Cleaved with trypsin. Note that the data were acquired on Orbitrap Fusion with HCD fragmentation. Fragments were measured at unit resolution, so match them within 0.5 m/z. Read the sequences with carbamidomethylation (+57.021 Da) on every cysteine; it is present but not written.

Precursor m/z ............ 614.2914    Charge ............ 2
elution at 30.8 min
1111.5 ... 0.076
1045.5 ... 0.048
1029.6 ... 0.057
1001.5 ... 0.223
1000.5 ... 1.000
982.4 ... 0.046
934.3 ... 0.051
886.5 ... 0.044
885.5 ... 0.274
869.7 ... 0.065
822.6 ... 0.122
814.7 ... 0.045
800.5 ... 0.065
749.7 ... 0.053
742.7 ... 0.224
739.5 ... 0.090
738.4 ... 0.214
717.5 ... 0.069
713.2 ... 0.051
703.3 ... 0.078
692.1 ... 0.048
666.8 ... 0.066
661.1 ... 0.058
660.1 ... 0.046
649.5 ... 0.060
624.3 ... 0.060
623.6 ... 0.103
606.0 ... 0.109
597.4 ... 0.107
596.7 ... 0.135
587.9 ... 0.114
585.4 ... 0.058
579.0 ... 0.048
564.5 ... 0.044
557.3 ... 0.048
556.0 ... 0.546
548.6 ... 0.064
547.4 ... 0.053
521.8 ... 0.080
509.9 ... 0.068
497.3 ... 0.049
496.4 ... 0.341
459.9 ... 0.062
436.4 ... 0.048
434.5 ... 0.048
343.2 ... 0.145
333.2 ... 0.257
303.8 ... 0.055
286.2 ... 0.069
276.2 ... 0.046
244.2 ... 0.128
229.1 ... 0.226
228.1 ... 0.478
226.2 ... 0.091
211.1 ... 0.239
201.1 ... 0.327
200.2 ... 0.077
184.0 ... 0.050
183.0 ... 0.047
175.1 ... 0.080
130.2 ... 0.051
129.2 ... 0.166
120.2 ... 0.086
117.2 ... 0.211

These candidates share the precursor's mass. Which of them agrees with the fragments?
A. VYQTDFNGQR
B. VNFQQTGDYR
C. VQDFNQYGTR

Option C: VQDFNQYGTR. Totals of matched b and y ions: 2 for A, 5 for B and 11 for C.

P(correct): 99%
Peak assignments: y8+ (1000.5), y9-H2O++ (556.0), b2+ (228.1), y4+ (496.4), y7+ (885.5), y3+ (333.2), b2-NH3+ (211.1), y8+ isotope (1001.5), y6+ (738.4), b3+ (343.2), y6+ isotope (739.5), F immonium (120.2), y1+ (175.1), a2+ (200.2), y9-NH3+ (1111.5), y5+ (624.3), y4+ isotope (497.3), y2+ (276.2), y8-H2O+ (982.4), y7+ isotope (886.5)